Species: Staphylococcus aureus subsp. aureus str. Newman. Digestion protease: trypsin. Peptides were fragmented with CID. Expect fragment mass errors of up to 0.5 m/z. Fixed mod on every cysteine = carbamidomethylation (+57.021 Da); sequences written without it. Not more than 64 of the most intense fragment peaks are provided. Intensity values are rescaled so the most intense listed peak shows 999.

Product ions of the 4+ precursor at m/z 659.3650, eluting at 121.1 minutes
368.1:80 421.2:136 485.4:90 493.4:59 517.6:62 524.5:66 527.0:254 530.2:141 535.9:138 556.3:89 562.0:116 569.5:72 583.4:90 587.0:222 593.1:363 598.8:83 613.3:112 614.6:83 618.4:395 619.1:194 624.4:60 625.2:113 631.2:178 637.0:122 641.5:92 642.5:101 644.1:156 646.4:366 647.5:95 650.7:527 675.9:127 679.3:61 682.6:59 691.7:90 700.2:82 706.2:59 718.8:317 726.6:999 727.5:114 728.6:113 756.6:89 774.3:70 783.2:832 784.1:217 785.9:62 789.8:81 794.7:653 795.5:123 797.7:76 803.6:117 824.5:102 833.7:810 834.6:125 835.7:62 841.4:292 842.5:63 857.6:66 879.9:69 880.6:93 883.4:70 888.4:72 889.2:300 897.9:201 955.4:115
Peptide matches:
- [+26.0157]-ISKEELDQTLTDLHKENLLLQK, 55%
- another sequence or form, 45%
Ions assigned:
421.2,b7++
485.4,b8++
493.4,y8++
535.9,b9++
556.3,y14+++
562.0,y9++
613.3,b5
614.6,y5
618.4,y10++
675.9,y11++
726.6,y12++
783.2,y13++
833.7,y14++
841.4,b7
842.5,b7 iso1
857.6,y7
880.6,b15-H2O++
897.9,y15++